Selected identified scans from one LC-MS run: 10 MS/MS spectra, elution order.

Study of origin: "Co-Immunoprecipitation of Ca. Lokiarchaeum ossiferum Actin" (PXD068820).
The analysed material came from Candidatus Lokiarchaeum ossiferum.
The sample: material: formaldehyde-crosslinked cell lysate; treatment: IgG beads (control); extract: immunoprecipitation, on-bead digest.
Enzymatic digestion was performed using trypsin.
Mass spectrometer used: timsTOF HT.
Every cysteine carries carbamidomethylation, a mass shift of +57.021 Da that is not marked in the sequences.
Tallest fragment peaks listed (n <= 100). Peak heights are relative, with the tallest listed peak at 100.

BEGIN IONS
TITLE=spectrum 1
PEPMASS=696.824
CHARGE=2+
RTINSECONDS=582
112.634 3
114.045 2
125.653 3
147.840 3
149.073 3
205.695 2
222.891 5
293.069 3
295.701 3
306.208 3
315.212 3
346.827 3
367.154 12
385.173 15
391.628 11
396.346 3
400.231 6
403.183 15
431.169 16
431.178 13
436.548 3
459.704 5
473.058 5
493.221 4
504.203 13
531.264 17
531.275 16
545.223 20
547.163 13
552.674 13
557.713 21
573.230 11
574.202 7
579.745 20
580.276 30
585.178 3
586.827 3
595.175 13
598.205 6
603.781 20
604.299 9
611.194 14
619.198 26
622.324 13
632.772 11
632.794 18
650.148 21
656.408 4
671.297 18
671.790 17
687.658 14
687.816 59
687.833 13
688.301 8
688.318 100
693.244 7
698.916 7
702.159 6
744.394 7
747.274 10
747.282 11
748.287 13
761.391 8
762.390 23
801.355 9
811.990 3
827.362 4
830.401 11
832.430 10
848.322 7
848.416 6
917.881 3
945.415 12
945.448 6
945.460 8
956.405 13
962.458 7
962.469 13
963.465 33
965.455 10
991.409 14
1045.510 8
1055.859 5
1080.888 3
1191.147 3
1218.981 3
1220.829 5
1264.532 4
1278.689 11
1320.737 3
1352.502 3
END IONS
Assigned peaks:
ion	m/z
y6	761.391
y7	848.416
y8	962.469
y9(2+)	531.275
b4	431.178
b5	545.223
b7	747.282
b8	848.322
y3-17	400.231
y7-18	830.401
y8-17	945.448
y10-17(2+)	580.276
a4	403.183
p-18(2+)	687.816
p-17(2+)	688.301
What it could be:
1. ESDVNSDTQNRK - 99%
Formula: C53H89N19O25
Organism: Candidatus Lokiarchaeum

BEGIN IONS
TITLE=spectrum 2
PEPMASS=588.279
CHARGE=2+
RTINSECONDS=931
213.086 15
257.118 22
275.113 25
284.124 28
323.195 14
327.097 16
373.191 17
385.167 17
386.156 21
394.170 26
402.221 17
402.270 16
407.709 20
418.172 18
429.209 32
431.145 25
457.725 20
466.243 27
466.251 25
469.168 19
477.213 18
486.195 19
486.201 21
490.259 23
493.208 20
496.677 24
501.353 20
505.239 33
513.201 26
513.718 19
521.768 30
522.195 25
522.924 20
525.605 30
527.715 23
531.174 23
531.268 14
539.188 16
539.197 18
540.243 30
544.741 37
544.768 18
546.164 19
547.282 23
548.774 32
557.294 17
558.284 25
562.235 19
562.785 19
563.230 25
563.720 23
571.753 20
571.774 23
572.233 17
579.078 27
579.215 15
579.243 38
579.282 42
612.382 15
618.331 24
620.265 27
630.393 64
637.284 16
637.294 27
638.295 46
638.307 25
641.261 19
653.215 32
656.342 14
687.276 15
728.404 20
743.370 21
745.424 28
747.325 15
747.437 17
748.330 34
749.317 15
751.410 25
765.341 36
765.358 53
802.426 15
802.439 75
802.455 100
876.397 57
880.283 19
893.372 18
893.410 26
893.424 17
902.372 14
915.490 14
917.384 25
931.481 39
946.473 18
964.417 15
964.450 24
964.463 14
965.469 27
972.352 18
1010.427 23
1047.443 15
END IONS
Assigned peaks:
ion	m/z
y4	501.353
y5	630.393
y6	745.424
y7	802.439
y8	931.481
y8(2+)	466.243
b4	431.145
b5	546.164
y5-18	612.382
y6-17	728.404
y8-17(2+)	457.725
y9-18(2+)	521.768
p-18(2+)	579.282
What it could be:
1. DEEGDEVVRK - 99%
Formula: C47H78N14O21
Organism: Candidatus Lokiarchaeum

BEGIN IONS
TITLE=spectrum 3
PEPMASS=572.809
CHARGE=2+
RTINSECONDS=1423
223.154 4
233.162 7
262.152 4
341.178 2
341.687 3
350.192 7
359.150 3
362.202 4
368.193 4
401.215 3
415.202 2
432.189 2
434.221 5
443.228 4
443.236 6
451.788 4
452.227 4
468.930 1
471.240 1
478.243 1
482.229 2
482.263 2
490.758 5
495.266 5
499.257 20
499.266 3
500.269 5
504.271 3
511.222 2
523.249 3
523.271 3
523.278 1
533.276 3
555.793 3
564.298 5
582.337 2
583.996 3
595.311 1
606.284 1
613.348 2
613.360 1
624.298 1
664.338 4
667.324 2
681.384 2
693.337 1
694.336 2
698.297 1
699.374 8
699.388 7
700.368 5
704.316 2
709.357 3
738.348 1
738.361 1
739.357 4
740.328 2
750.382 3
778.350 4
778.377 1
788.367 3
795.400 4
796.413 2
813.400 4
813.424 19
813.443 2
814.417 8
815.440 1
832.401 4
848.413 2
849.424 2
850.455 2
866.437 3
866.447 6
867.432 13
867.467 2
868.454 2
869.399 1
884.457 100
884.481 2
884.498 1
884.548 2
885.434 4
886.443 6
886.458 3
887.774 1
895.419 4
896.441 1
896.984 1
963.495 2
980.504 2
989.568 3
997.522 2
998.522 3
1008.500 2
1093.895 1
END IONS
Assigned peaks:
ion	m/z
y3	362.202
y4	499.266
y6	699.374
y6(2+)	350.192
y7	813.424
b5	533.276
b8	884.457
b9	998.522
y4-17	482.229
y5-17	595.311
y7-18	795.400
b8-18	866.447
b8-17	867.432
b8-17(2+)	434.221
b9-18	980.504
b9-18(2+)	490.758
a2	233.162
p-17(2+)	564.298
int(NSLH)	452.227
What it could be:
1. FIANSLHTNK - 99%
Formula: C51H81N15O15
Organism: Candidatus Lokiarchaeum

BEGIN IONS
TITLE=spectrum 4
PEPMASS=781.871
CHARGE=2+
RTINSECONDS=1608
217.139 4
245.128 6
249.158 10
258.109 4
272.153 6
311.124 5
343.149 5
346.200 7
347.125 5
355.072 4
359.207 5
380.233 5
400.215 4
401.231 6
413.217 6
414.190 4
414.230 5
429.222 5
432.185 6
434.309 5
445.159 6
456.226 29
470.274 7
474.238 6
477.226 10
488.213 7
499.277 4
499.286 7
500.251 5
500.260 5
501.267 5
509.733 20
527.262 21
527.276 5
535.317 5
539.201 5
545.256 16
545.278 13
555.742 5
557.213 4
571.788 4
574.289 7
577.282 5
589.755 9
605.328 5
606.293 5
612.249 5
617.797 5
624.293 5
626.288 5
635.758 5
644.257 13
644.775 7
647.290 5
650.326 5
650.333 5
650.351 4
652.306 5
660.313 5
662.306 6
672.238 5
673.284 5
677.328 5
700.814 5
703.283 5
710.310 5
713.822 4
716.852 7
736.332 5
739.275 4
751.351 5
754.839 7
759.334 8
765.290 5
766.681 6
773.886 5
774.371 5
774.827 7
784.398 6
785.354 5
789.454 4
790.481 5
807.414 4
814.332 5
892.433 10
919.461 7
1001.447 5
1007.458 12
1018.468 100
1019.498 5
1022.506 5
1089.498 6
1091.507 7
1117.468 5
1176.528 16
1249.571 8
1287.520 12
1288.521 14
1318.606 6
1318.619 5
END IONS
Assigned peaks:
ion	m/z
y4	477.226
y6	736.332
y9	1018.468
y9(2+)	509.733
y10	1089.498
y10(2+)	545.256
y11	1176.528
y12(2+)	624.293
y13	1318.606
b2	245.128
b5	474.238
b6	545.278
y9-17	1001.447
b5-18	456.226
b6-18	527.262
a2	217.139
What it could be:
1. MLAASAPGQCVSNEK - 99%
Formula: C63H107N19O23S2
Organism: Candidatus Lokiarchaeum

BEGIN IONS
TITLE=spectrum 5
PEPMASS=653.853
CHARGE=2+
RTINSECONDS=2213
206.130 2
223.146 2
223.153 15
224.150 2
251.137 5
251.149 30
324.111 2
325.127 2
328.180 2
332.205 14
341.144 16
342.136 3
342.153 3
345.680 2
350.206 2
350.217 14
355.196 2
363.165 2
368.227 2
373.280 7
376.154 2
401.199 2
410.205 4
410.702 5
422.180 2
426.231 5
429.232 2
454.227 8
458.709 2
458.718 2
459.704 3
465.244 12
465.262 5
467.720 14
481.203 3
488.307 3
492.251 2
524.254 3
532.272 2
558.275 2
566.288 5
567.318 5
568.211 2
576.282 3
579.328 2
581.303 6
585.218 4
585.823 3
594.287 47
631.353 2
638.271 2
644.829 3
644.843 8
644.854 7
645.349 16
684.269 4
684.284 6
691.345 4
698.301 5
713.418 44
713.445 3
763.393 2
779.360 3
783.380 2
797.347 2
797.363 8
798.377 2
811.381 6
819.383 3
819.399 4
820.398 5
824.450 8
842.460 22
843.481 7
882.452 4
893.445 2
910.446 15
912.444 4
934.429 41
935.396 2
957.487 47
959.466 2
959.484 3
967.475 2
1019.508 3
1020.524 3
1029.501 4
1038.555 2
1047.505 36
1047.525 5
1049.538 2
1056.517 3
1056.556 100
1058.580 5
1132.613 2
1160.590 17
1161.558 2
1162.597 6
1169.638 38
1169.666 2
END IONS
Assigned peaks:
ion	m/z
y3	373.280
y4	488.307
b3	363.165
b6	691.345
b7	819.399
b8	934.429
b9	1047.505
b10	1160.590
b9-18	1029.501
a9	1019.508
p-18(2+)	644.843
What it could be:
1. TNFSQLQDLLK - 90%
Formula: C58H95N15O19
Organism: Candidatus Lokiarchaeum

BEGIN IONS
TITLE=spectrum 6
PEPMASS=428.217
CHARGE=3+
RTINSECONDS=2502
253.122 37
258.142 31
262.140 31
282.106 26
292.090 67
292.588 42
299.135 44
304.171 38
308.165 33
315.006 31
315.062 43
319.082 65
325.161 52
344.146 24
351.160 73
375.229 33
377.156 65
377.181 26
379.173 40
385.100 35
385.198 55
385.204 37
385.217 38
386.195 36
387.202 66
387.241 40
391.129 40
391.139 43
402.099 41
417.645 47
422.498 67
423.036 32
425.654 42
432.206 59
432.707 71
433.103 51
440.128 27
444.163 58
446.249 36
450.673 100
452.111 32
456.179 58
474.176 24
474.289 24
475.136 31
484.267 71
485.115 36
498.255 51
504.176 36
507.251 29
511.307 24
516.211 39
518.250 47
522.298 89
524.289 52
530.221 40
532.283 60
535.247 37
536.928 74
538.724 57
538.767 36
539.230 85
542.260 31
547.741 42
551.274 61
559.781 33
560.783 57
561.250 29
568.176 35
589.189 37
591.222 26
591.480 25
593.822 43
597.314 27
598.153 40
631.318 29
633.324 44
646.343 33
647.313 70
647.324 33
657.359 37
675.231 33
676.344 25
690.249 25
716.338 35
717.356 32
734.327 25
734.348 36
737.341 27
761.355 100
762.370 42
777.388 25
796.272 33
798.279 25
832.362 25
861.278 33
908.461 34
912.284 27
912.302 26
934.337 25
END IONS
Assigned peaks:
ion	m/z
y2	262.140
y3	375.229
y4	522.298
b2	304.171
b4	532.283
b5	647.313
b6	761.355
y6-17	734.327
y9-17(2+)	559.781
What it could be:
1. FRLDDNFIDK - 90%
Formula: C58H87N15O18
Organism: Candidatus Lokiarchaeum

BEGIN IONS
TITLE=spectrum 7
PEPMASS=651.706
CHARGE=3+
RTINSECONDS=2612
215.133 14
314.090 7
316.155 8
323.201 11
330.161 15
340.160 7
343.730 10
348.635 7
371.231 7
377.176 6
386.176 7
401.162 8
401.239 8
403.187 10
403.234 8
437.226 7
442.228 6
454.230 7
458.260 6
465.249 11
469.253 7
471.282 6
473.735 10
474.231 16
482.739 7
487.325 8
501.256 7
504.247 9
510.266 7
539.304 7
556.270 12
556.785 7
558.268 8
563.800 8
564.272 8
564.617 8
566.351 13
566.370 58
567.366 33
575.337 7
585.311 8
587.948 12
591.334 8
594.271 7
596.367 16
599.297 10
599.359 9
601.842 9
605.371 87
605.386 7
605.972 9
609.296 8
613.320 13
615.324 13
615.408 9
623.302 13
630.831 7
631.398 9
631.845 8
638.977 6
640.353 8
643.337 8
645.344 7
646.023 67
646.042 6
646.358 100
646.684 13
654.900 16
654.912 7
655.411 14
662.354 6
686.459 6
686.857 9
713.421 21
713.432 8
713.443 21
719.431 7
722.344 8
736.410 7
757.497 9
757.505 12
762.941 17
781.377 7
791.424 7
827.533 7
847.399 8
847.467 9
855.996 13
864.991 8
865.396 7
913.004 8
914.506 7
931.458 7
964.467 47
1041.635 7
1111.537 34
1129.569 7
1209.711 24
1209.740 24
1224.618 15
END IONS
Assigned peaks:
ion	m/z
y6	615.408
y7	686.459
y7(2+)	343.730
y8	757.497
y11	1041.635
y13	1209.740
y13(2+)	605.371
y14(2+)	654.900
y15(2+)	719.431
y16(2+)	762.941
y18(2+)	855.996
b3	330.161
y18-17(2+)	847.467
p-17(3+)	646.023
int(PAGN)	340.160
p-17(3+) iso1	646.358
What it could be:
1. LESVSEVPAGNIAAIGGIKK - 99%
Formula: C86H149N23O28
Organism: Candidatus Lokiarchaeum

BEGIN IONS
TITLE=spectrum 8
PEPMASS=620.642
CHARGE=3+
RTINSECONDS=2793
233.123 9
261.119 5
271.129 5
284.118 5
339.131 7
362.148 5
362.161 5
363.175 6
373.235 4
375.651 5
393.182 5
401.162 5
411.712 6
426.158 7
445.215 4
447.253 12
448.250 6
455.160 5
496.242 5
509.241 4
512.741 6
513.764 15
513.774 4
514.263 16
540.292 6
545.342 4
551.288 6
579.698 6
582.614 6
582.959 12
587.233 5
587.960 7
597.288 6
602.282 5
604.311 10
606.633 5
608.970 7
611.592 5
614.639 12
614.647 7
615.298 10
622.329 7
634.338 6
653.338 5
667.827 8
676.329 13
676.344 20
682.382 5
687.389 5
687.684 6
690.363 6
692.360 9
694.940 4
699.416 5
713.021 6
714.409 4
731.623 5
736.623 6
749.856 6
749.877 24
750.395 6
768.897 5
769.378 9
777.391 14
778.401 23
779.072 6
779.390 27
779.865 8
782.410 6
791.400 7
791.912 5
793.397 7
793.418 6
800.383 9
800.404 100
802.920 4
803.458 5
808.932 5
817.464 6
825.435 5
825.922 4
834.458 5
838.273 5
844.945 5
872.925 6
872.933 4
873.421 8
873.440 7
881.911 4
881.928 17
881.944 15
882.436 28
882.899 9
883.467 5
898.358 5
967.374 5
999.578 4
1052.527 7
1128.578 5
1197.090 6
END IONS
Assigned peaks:
ion	m/z
y8(2+)	513.764
y11(2+)	676.344
y12(2+)	749.877
y13(2+)	800.404
y14(2+)	881.928
b4	509.241
b5	622.329
y11-17(2+)	667.827
y13-18(2+)	791.400
y14-18(2+)	872.925
y14-17(2+)	873.421
b5-18	604.311
p-18(3+)	614.639
y8(2+) iso1	514.263
y14(2+) iso1	882.436
What it could be:
1. PYTFLPDTSVMYNRR - 90%
Formula: C84H126N22O24S
Organism: Candidatus Lokiarchaeum

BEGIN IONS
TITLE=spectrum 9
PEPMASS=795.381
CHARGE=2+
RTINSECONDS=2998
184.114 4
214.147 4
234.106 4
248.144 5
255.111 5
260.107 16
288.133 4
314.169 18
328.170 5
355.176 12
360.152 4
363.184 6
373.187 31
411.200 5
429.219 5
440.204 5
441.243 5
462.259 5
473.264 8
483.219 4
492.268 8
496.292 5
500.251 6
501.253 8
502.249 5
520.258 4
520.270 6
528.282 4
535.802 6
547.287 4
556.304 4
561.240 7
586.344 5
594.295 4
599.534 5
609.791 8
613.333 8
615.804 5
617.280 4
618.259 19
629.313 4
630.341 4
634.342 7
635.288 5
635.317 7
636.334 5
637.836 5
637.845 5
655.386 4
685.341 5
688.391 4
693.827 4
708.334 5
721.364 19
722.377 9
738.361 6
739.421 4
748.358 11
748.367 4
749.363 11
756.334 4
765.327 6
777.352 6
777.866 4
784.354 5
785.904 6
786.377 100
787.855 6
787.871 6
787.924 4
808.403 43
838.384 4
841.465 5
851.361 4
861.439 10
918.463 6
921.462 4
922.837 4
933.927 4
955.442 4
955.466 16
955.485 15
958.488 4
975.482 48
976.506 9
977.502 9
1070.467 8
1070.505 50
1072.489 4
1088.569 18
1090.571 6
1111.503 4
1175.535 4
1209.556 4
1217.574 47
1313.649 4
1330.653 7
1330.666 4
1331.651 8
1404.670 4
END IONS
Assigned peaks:
ion	m/z
y3	363.184
y4	462.259
y6	634.342
y7	721.364
y8	808.403
y9	955.466
y10	1070.505
y11	1217.574
y12	1330.653
b2	260.107
b3	373.187
b4	520.258
b5	635.288
y12-17	1313.649
b3-18	355.176
b4-18	502.249
b5-18	617.280
b5-17	618.259
b6-17	765.327
b7-18	851.361
b11-18	1209.556
p-18(2+)	786.377
y12 iso1	1331.651
What it could be:
1. QMIFDFSSTAVESK - 99%
Formula: C70H108N16O24S
Organism: Candidatus Lokiarchaeum

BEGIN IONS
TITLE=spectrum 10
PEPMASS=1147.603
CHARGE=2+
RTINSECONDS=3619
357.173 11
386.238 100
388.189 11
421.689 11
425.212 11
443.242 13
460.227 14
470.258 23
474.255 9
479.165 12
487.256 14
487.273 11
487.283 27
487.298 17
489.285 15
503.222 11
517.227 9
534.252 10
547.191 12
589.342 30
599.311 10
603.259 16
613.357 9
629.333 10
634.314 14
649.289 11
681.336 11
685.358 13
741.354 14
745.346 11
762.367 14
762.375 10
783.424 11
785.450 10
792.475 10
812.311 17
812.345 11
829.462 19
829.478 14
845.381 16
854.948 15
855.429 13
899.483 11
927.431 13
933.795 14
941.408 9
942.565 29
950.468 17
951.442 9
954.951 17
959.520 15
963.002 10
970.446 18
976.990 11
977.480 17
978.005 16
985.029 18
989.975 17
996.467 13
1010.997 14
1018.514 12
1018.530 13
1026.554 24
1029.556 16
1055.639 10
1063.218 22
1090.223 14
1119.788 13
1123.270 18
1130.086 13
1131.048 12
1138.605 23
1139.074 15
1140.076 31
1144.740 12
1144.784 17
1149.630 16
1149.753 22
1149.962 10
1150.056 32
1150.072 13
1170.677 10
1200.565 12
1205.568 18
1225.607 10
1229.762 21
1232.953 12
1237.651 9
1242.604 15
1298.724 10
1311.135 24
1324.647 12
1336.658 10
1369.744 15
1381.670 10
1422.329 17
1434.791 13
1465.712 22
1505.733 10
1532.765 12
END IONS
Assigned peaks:
ion	m/z
y4	386.238
y5	487.283
y8	829.478
y9	942.565
y10	1055.639
y11	1170.677
y12	1298.724
y13	1369.744
y17(2+)	976.990
y18(2+)	1026.554
b4	470.258
b6	762.367
b8	996.467
b12	1465.712
b6-17	745.346
p-18(2+)	1138.605
p-17(2+)	1139.074
int(EVQ)	357.173
What it could be:
1. IEVQYEYAQDLIQLTTPAAK - 99%
Formula: C104H164N24O34
Organism: Candidatus Lokiarchaeum